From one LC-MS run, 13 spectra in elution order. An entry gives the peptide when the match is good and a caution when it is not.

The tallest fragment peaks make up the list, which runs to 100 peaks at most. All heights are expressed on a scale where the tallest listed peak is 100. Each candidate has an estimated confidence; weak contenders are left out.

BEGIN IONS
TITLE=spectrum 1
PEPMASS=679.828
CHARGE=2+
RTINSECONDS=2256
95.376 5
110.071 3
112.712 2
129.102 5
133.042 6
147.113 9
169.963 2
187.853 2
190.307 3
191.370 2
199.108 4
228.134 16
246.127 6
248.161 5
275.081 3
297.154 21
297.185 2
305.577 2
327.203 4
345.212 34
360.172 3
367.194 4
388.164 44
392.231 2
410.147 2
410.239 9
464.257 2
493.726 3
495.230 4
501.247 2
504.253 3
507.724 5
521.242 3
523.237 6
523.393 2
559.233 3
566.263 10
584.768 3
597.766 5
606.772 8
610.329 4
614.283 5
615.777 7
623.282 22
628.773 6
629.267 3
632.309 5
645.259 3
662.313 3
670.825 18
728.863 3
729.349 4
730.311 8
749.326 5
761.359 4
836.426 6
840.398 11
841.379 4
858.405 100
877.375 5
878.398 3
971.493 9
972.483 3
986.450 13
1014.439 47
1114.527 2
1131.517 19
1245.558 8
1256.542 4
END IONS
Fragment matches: 147.113 y1; 248.161 y2; 345.212 y3; 610.329 y5; 761.359 y6; 858.405 y7; 971.493 y8; 1131.517 y9; 566.263 y9^2; 1245.558 y10; 623.282 y10^2; 228.134 b2; 388.164 b3; 501.247 b4; 749.326 b6; 877.375 b7; 1014.439 b8; 507.724 b8^2; 606.772 b10^2; 129.102 y1-18; 327.203 y3-18; 464.257 y4-18; 297.154 y5-17^2; 840.398 y7-18; 841.379 y7-17; 614.283 y10-18^2; 597.766 b10-18^2; 360.172 a3; 986.450 a8; 670.825 precursor-18^2; 199.108 PT internal; 275.081 NC[+57.0215] internal; 110.071 immonium H; 133.042 immonium C(cam)
Top candidate: INC[+57.0215]IPEQHPTK, carrying a sodium ion in place of a proton (+21.982 Da) at an undetermined site (confidence 90%)

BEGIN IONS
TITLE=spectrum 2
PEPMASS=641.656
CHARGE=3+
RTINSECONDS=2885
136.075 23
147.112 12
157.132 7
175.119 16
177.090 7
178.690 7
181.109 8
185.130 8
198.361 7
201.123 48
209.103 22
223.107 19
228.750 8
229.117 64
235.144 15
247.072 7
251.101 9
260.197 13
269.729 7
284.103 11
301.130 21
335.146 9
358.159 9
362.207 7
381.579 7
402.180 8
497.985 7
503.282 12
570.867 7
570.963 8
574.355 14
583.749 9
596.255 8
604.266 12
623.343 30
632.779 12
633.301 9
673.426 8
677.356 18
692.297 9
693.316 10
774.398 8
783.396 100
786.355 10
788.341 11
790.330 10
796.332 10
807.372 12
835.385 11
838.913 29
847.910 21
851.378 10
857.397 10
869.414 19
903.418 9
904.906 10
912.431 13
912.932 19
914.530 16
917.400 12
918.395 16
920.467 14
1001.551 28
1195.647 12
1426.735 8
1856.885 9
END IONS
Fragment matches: 147.112 y1; 260.197 y2; 574.355 y6; 673.426 y7; 914.530 y10; 1001.551 y11; 1195.647 y13; 677.356 y15^2; 783.396 y17^2; 847.910 y18^2; 912.431 y19^2; 229.117 b2; 358.159 b3; 774.398 y17-18^2; 838.913 y18-18^2; 201.123 a2; 912.932 y19^2+i
Top candidate: VEEPDSAGHSSGPVSAGVIK (confidence 99%)

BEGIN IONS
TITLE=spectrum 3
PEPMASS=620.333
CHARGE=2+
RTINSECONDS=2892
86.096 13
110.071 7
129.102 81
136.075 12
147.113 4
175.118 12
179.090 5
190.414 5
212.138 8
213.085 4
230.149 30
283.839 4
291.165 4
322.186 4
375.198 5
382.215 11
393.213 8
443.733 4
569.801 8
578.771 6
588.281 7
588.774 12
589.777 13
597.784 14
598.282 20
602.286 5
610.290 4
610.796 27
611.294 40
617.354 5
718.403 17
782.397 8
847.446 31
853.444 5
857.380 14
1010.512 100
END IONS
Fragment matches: 175.118 y1; 617.354 y5; 718.403 y6; 847.446 y7; 1010.512 y8; 569.801 y9^2; 230.149 b2; 393.213 b3; 212.138 b2-18; 375.198 b3-18; 86.096 immonium L/I; 136.075 immonium Y
Top candidate: TKYETELSLR (confidence 85%) or none of these (confidence 15%)

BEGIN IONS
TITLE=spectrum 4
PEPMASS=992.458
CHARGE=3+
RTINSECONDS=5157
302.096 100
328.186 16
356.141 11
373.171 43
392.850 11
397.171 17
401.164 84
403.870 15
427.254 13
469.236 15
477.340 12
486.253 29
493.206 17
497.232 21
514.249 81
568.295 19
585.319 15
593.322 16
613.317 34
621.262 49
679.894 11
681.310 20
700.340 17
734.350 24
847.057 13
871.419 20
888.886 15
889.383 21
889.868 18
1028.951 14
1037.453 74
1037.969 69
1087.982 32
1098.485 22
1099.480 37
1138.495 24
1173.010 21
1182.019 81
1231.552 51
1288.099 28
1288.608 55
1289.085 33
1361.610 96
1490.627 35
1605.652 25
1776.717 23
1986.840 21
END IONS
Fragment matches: 493.206 y4; 621.262 y6; 734.350 y7; 1361.610 y12; 681.310 y12^2; 888.886 y16^2; 1037.453 y19^2; 1087.982 y20^2; 1138.495 y21^2; 1182.019 y22^2; 1231.552 y23^2; 1288.099 y24^2; 302.096 b3; 401.164 b4; 514.249 b5; 613.317 b6; 700.340 b7; 1028.951 y19-17^2; 1173.010 y22-18^2; 373.171 a4; 486.253 a5; 585.319 a6; 328.186 DVL internal; 427.254 DVLV internal; 497.232 PLGND internal; 889.383 y16^2+i; 1288.608 y24^2+i
Top candidate: N[+0.9840]ADVLVSTTSPLGNDEPYTEHIGAC[+57.0215]GEK (confidence 85%) or none of these (confidence 15%)

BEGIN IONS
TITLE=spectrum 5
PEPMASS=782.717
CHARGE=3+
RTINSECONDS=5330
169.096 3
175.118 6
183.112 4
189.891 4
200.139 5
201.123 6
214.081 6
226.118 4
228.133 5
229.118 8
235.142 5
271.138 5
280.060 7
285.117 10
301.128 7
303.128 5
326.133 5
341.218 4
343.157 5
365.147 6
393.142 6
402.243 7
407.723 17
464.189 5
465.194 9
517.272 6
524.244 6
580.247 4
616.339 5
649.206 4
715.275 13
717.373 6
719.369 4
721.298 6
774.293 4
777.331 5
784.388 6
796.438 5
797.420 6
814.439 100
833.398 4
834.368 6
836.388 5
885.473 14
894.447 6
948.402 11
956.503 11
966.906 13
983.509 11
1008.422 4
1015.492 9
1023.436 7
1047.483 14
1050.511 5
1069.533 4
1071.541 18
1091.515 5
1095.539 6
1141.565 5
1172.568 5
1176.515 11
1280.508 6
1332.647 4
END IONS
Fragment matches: 175.118 y1; 402.243 y3; 517.272 y4; 616.339 y5; 814.439 y7; 407.723 y7^2; 885.473 y8; 956.503 y9; 1071.541 y10; 280.060 b2; 393.142 b3; 721.298 b6; 834.368 b7; 948.402 b8; 1047.483 b9; 524.244 b9^2; 1176.515 b10; 796.438 y7-18; 797.420 y7-17; 580.247 b10-17^2; 365.147 a3; 169.096 AP internal; 183.112 TV-18 internal; 200.139 LN-28 internal; 201.123 TV internal; 228.133 LN internal; 229.118 VE internal; 343.157 NVE internal
Top candidate: C[+47.9847]QLGDRLNVEVDAAPTVDLNR (confidence 85%) or none of these (confidence 15%)

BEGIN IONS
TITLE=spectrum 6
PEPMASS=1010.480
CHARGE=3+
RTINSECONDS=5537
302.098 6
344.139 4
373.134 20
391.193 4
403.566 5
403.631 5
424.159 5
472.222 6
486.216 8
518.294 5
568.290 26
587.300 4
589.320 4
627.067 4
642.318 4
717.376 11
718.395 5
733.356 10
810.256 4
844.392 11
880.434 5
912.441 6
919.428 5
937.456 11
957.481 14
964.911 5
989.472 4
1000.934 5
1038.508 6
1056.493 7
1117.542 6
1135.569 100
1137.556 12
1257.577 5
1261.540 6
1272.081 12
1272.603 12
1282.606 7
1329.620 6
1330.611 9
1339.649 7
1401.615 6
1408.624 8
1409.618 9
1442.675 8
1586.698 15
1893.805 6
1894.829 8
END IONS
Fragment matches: 518.294 y5; 589.320 y6; 717.376 y8; 880.434 y9; 937.456 y10; 1038.508 y11; 1135.569 y12; 568.290 y12^2; 1282.606 y13; 1339.649 y14; 1586.698 y16; 1272.081 y24^2; 344.139 b3; 486.216 b5; 1056.493 b10; 1329.620 b12; 1442.675 b13; 1893.805 b17; 1117.542 y12-18; 373.134 DDAA internal
Top candidate: IDDAAPMDKVC[+57.0215]LISC[+57.0215]GFPTGYGAAVNSAK via the M+1 peak (confidence 90%)

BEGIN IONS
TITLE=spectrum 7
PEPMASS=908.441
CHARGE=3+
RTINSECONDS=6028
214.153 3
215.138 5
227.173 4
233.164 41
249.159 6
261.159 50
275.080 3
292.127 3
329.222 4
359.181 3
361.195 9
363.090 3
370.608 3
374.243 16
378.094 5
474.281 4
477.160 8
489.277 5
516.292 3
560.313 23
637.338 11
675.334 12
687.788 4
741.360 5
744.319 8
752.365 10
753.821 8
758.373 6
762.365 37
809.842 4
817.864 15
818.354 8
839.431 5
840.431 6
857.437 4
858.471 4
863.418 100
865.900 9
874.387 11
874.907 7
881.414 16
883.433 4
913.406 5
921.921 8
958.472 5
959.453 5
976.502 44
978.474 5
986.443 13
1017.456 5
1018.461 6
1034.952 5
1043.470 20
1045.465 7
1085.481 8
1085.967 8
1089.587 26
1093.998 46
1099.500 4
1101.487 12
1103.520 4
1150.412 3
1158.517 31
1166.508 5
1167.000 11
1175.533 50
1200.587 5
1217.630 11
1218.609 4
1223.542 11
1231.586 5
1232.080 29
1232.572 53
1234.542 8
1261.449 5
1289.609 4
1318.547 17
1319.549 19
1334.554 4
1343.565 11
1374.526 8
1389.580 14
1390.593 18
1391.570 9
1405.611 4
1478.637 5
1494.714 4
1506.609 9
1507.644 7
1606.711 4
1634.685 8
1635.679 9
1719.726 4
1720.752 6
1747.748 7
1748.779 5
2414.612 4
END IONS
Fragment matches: 489.277 y4; 560.313 y5; 675.334 y6; 762.365 y7; 863.418 y8; 976.502 y9; 1089.587 y10; 1217.630 y11; 921.921 y16^2; 986.443 y17^2; 1043.470 y18^2; 1093.998 y19^2; 1175.533 y20^2; 1232.080 y21^2; 261.159 b2; 374.243 b3; 1343.565 b11; 1634.685 b13; 913.406 y16-17^2; 1034.952 y18-17^2; 1085.481 y19-17^2; 1166.508 y20-18^2; 1167.000 y20-17^2; 1223.542 y21-17^2; 978.474 b8-17; 233.164 a2; 1606.711 a13; 215.138 IT internal; 227.173 LL internal; 292.127 YQ internal; 1232.572 y21^2+i; 1635.679 b13+i
Top candidate: FLLYTNENPDNYQLITSDASNIR and a sodium ion in place of a proton (+21.982 Da), position not fixed by the fragments (confidence 90%)

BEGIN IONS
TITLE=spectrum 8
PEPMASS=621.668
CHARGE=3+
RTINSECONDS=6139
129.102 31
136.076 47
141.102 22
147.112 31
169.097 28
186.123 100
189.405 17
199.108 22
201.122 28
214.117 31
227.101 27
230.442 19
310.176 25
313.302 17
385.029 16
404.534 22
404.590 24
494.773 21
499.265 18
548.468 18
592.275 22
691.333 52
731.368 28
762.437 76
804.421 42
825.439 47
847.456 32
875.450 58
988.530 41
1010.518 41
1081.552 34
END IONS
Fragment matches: 147.112 y1; 310.176 y2; 762.437 y6; 988.530 y8; 494.773 y8^2; 825.439 y14^2; 214.117 b2; 592.275 b5; 691.333 b6; 804.421 b7; 875.450 b8; 129.102 y1-18; 186.123 a2; 847.456 a8; 141.102 AP-28 internal; 169.097 AP internal; 199.108 PE-28 internal; 227.101 PE internal; 136.076 immonium Y
Top candidate: NVDLQVLAPEPELLYK and a sodium ion in place of a proton (+21.982 Da), position not fixed by the fragments (confidence 90%)

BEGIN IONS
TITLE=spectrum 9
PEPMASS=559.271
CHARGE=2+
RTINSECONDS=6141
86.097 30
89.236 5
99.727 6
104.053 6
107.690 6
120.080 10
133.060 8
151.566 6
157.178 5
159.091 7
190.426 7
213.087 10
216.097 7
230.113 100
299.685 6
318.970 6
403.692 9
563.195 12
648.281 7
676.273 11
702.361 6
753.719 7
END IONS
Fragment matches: 133.060 y1; 230.113 y2; 563.195 b4; 676.273 b5; 213.087 y2-17; 648.281 a5; 86.097 immonium L/I; 159.091 immonium W
Top candidate: C[+57.0215]SWEILVPN (confidence 99%)

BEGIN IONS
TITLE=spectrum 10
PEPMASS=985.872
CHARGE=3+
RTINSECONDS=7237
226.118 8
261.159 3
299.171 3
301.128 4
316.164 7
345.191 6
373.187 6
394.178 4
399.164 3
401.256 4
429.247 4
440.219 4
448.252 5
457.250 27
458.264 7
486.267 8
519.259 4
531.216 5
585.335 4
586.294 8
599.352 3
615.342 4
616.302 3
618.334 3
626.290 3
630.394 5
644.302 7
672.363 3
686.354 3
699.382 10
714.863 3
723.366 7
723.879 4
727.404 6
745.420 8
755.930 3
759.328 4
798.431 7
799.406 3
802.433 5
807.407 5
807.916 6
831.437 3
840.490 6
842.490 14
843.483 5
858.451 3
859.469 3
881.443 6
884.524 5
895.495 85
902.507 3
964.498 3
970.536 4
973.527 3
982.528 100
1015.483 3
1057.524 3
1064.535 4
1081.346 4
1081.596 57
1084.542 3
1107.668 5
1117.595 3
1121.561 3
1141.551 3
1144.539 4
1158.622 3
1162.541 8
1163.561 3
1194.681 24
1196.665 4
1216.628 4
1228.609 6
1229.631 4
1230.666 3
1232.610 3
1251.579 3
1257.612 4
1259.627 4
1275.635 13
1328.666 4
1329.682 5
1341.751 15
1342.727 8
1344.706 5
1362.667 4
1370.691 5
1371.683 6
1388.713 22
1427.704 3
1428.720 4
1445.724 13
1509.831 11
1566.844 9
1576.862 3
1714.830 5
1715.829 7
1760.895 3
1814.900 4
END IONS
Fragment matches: 457.250 y4; 586.294 y5; 699.382 y6; 895.495 y8; 448.252 y8^2; 982.528 y9; 1081.596 y10; 1194.681 y11; 1341.751 y12; 1509.831 y14; 1566.844 y15; 970.536 y18^2; 531.216 b4; 644.302 b5; 759.328 b6; 1015.483 b8; 1162.541 b9; 1275.635 b10; 1388.713 b11; 1445.724 b12; 723.366 b12^2; 807.407 b14^2; 1760.895 b15; 440.219 y4-17; 399.164 b3-18; 626.290 b5-18; 1144.539 b9-18; 1257.612 b10-18; 1370.691 b11-18; 1371.683 b11-17; 686.354 b11-17^2; 1427.704 b12-18; 1428.720 b12-17; 714.863 b12-17^2; 226.118 GPA internal; 261.159 FL internal; 301.128 WN internal; 316.164 PAF internal; 373.187 GPAF internal; 429.247 PAFL internal; 807.916 b14^2+i
Top candidate: ETWNIDKQFLLGPAFLVSPVLEPNAR via the M+1 peak (confidence 90%)

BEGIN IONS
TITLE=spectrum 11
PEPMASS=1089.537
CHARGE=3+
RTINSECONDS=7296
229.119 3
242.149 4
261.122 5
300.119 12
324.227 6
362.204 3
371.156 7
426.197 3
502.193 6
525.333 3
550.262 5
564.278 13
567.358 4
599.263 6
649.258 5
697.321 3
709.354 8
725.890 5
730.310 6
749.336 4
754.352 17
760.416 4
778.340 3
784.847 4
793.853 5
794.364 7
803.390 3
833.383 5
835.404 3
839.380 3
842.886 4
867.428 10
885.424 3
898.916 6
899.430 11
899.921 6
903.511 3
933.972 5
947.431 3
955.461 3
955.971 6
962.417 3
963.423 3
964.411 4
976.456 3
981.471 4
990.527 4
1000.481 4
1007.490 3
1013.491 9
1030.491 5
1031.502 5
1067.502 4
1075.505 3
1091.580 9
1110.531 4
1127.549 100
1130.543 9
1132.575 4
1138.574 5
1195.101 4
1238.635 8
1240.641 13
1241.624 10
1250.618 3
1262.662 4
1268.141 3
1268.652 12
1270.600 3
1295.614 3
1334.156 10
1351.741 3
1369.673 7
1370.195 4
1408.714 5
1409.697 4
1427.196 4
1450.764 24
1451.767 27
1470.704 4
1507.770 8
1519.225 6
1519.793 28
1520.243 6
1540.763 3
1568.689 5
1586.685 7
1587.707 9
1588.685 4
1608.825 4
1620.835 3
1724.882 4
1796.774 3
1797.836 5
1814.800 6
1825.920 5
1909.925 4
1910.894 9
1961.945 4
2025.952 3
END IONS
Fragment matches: 362.204 y3; 550.262 y5; 697.321 y6; 754.352 y7; 867.428 y8; 1030.491 y9; 1127.549 y10; 564.278 y10^2; 1240.641 y11; 1450.764 y13; 725.890 y13^2; 1608.825 y15; 1961.945 y18; 981.471 y18^2; 1268.141 y23^2; 229.119 b2; 599.263 b6; 730.310 b7; 976.456 b9; 1814.800 b17; 1013.491 y9-17; 1110.531 y10-17; 1796.774 b17-18; 898.916 b17-18^2; 947.431 b18-18^2; 300.119 DPS internal; 324.227 PII internal; 371.156 PSDA internal; 502.193 PSDAM internal; 649.258 PSDAMF internal; 1031.502 y9+i; 1268.652 y23^2+i; 1451.767 y13+i
Top candidate: LDPSDAMFVDVIHTDSAPIIPYLGFGMSQK via the M+2 peak (confidence 99%)

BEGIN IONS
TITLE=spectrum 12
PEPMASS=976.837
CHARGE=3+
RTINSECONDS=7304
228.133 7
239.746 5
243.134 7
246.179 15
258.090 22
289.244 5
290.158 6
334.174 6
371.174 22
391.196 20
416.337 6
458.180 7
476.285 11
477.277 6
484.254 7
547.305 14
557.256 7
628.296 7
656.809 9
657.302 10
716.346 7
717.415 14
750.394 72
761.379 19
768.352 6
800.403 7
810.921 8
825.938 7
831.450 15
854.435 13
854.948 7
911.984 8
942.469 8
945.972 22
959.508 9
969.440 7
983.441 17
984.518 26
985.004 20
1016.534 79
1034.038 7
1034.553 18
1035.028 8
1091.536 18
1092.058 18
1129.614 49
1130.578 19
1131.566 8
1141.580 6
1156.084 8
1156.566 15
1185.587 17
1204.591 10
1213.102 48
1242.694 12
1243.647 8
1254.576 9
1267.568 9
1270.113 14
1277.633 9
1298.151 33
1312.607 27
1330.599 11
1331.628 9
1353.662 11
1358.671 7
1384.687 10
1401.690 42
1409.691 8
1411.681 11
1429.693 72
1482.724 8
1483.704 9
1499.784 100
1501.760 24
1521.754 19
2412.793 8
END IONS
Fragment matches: no ion series assigned
Top candidate: no peptide assigned

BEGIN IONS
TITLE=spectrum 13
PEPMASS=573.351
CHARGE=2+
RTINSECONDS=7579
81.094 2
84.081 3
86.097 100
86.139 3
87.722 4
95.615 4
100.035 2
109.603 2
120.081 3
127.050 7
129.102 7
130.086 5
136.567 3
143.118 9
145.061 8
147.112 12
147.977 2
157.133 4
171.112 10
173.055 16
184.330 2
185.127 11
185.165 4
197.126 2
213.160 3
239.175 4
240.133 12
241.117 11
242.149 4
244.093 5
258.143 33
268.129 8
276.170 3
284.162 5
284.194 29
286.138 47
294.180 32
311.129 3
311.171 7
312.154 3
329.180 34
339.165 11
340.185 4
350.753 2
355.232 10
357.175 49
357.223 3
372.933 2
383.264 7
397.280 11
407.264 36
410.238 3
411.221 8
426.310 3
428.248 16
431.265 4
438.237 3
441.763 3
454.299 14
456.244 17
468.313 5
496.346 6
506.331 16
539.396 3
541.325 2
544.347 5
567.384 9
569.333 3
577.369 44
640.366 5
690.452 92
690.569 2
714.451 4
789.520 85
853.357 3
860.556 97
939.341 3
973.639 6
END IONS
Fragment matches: 147.112 y1; 294.180 y2; 407.264 y3; 506.331 y4; 577.369 y5; 690.452 y6; 789.520 y7; 860.556 y8; 973.639 y9; 173.055 b2; 286.138 b3; 357.175 b4; 456.244 b5; 569.333 b6; 640.366 b7; 129.102 y1-18; 130.086 y1-17; 276.170 y2-18; 268.129 b3-18; 339.165 b4-18; 438.237 b5-18; 145.061 a2; 258.143 a3; 329.180 a4; 428.248 a5; 143.118 GL-28 internal; 157.133 LA-28 internal; 171.112 GL internal; 185.127 LA internal; 185.165 VL-28 internal; 213.160 VL internal; 242.149 GLA internal; 284.194 LAV internal; 355.232 AVLA internal; 383.264 VLAV internal; 397.280 LAVL internal; 431.265 AVLF internal; 84.081 immonium K-17; 86.097 immonium L/I; 120.081 immonium F
Top candidate: N[+0.9840]GLAVLAVLFK (confidence 99%)

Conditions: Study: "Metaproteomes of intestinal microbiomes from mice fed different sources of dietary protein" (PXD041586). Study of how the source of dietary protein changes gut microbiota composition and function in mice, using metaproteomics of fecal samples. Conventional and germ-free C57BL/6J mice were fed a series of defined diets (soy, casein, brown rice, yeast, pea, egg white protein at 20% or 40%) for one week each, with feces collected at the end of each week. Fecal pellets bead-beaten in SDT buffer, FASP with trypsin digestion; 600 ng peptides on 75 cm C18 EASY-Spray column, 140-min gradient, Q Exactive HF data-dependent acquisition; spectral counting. Enzymatic digestion was performed using trypsin. The mass spectrometer used was Q Exactive HF, with HCD as the fragmentation method.